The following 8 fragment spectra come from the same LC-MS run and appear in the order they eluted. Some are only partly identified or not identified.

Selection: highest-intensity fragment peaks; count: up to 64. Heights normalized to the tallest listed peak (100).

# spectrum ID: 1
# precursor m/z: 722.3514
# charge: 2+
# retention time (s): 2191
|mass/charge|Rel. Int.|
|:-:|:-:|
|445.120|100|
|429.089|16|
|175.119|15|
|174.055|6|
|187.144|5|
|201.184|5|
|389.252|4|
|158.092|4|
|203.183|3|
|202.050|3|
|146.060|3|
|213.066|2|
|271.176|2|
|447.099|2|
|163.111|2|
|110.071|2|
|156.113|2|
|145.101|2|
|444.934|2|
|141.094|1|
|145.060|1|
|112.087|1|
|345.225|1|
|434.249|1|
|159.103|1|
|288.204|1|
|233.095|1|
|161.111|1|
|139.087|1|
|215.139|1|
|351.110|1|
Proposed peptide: unassigned

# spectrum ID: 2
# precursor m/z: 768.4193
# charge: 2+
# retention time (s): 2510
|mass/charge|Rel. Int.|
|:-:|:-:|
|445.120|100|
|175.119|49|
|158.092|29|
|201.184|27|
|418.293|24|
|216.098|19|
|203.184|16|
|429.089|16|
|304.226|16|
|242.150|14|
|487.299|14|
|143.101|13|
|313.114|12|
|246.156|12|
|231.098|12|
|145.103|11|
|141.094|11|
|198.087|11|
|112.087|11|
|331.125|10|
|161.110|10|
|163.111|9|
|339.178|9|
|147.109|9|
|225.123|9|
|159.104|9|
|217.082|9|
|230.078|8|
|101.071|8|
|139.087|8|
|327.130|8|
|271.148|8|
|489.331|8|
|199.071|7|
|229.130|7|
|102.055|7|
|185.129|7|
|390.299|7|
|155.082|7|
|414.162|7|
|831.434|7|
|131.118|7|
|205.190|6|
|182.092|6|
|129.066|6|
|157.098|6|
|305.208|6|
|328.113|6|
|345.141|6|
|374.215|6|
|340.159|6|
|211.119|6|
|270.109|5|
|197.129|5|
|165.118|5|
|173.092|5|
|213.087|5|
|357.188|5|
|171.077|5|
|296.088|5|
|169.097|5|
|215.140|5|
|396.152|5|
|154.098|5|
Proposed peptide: [+304.2054]-LATDNTELQAR (near certain, 99%)
Peak labels:
mz,ion
101.071,Imm-Q
102.055,Imm-E
112.087,Imm-R-17
158.092,y1-17
175.119,y1
229.130,y2-17
246.156,y2
305.208,cleaved tag
313.114,internal TDN-18
327.130,internal NTE-18
331.125,internal TDN
345.141,internal NTE
357.188,y3-17
374.215,y3
390.299,a1
418.293,b1
487.299,y4
489.331,b2
831.434,y7

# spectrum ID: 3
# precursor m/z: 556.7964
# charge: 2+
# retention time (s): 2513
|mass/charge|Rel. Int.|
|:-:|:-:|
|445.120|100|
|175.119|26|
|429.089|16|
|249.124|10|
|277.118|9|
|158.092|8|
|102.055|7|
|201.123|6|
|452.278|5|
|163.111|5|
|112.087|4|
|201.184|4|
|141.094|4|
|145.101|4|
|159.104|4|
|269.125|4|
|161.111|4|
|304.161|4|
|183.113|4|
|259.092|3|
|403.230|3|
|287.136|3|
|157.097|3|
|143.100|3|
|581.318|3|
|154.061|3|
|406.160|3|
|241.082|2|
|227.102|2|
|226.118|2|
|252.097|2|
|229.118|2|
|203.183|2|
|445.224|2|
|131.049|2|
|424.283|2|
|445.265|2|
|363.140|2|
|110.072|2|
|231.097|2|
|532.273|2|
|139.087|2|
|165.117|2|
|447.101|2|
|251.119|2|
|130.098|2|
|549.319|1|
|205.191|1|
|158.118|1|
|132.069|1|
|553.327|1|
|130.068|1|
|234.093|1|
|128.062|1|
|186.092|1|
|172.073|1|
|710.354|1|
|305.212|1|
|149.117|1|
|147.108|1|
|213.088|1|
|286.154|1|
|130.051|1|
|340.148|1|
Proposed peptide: unidentified

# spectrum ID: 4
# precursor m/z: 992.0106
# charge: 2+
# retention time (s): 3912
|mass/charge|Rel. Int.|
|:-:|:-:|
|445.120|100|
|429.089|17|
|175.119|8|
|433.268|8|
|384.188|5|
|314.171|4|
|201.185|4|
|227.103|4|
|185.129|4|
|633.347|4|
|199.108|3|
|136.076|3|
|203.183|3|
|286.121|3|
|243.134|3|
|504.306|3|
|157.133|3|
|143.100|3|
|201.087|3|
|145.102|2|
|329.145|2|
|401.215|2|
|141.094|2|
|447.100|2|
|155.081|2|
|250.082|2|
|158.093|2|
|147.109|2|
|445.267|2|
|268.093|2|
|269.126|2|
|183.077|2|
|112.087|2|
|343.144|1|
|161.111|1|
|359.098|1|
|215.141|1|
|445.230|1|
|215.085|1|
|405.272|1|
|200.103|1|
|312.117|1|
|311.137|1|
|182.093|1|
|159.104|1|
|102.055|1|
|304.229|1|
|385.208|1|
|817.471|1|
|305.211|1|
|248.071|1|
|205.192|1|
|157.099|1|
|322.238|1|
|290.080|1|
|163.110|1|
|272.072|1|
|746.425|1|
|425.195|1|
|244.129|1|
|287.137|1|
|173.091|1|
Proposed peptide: [+304.2054]-QAEIAIEC[+57.0215]SIYPER (near certain, 99%)
Peak labels:
mz,ion
102.055,Imm-E
112.087,Imm-R-17
136.076,Imm-Y
158.093,y1-17
175.119,y1
287.137,y2-17
305.211,cleaved tag
384.188,y3-17
401.215,y3
405.272,a1
433.268,b1
504.306,b2
633.347,b3
746.425,b4
817.471,b5

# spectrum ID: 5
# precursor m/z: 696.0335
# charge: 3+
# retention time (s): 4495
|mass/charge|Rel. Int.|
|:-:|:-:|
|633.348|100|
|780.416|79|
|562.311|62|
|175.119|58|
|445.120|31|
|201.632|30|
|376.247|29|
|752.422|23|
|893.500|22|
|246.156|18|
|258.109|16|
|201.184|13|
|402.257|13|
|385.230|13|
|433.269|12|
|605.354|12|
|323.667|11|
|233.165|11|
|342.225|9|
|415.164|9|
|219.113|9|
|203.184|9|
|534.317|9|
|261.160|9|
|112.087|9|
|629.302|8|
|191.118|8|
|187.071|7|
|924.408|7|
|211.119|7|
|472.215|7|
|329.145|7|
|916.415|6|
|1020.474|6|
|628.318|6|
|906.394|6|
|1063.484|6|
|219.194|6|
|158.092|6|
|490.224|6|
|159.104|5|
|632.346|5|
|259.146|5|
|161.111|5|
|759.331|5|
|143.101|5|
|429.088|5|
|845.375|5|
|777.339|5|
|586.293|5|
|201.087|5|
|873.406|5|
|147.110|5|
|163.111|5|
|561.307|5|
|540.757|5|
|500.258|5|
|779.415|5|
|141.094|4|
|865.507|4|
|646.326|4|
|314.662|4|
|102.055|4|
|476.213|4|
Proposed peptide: [+304.2054]-AGEAFIIFATDEDARR (near certain, 99%)
Peak labels:
mz,ion
102.055,Imm-E
112.087,Imm-R-17
158.092,y1-17
175.119,y1
187.071,internal GE
191.118,internal AF-28
201.087,internal EA
201.632,y3^2
219.113,internal AF
233.165,internal FI-28
258.109,internal GEA
259.146,y4^2
261.160,internal FI
314.662,y5-18^2
323.667,y5^2
376.247,b1
385.230,y3-17
402.257,y3
433.269,b2
472.215,internal EDAR
500.258,y4-17
534.317,a3
540.757,y9^2
562.311,b3
605.354,a4
628.318,y5-18
629.302,y5-17
633.348,b4
646.326,y5
752.422,a5
780.416,b5
845.375,y7-17
865.507,a6
893.500,b6
916.415,y8-17
1063.484,y9-17

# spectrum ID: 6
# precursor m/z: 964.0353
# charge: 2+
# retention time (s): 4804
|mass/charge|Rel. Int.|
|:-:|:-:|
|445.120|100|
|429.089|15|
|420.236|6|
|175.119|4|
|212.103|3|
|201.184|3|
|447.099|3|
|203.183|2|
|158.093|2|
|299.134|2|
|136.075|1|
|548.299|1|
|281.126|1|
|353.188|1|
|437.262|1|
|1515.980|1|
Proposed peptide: no reliable match

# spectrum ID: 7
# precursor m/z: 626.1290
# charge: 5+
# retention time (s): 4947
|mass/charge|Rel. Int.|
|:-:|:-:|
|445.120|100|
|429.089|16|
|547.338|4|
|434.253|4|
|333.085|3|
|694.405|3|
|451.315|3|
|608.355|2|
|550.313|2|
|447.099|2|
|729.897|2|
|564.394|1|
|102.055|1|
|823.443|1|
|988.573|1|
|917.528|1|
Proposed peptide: [+304.2054]-ELFESSLC[+57.0215]GDLLNEVQASEHLK[+304.2054] (very likely, 90%)
Peak labels:
mz,ion
102.055,Imm-E
434.253,b1
451.315,y1
547.338,b2
550.313,y7-17^2
564.394,y2
608.355,y8^2
694.405,b3
729.897,y10^2
823.443,b4
917.528,y5
988.573,y6

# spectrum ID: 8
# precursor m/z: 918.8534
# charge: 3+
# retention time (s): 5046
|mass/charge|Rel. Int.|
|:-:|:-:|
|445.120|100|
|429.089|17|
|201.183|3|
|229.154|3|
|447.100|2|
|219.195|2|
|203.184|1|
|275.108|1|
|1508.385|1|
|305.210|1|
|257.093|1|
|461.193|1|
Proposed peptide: none found

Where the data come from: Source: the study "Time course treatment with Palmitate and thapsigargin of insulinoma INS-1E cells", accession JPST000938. Sampled organism(s): Rattus rattus. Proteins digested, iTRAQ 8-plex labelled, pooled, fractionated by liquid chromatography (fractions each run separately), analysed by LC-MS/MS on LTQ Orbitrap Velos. Sample details: material: INS-1E insulinoma cells; strain: INS-1E. The proteins were cleaved with trypsin. Fragmentation was carried out by HCD, with LTQ Orbitrap Velos as the instrument.